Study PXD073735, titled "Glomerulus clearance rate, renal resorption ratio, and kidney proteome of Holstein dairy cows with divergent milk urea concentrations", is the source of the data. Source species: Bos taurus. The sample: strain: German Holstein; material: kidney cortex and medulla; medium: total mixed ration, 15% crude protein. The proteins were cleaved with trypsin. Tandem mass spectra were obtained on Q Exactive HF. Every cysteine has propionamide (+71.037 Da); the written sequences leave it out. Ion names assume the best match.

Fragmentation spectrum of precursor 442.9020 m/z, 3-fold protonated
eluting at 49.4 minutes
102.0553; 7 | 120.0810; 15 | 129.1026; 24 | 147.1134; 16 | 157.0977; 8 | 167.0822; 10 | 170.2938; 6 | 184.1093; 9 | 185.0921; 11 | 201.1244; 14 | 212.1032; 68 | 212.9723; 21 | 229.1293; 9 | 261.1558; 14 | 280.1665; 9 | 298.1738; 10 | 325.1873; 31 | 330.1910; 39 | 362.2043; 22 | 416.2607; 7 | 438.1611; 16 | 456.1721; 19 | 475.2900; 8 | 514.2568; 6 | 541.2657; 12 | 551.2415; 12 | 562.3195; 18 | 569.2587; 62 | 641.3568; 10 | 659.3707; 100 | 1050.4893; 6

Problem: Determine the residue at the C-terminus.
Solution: Lysine, written K.

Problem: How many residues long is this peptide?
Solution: Residue count: 12.

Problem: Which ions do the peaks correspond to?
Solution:
- y1, 147.1134
- y2, 261.1558
- y3, 362.2043
- y4, 475.2900
- y5, 562.3195
- y6, 659.3707
- y6^2+, 330.1910
- b4, 456.1721
- b5, 569.2587
- y1-H2O, 129.1026
- y6-H2O, 641.3568
- b4-H2O, 438.1611
- b5-H2O, 551.2415
- a1, 102.0553
- a5, 541.2657
- internal-PS-CO, 157.0977
- internal-PS-H2O, 167.0822
- internal-PN-CO, 184.1093
- internal-PS, 185.0921
- internal-SI, 201.1244
- internal-PN, 212.1032
- internal-PNL, 325.1873

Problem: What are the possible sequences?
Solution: EDPNLVPSITNK
Estimated confidence: 99%

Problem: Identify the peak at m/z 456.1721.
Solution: Ion: b4. m/z: 456.1721. Corresponds to the first 4 residues (EDPN), charge 1+.

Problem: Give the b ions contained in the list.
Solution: b4 and b5.

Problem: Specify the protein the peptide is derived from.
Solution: Cytochrome c oxidase subunit 5B, mitochondrial (COX5B, P00428), residues 75 to 86.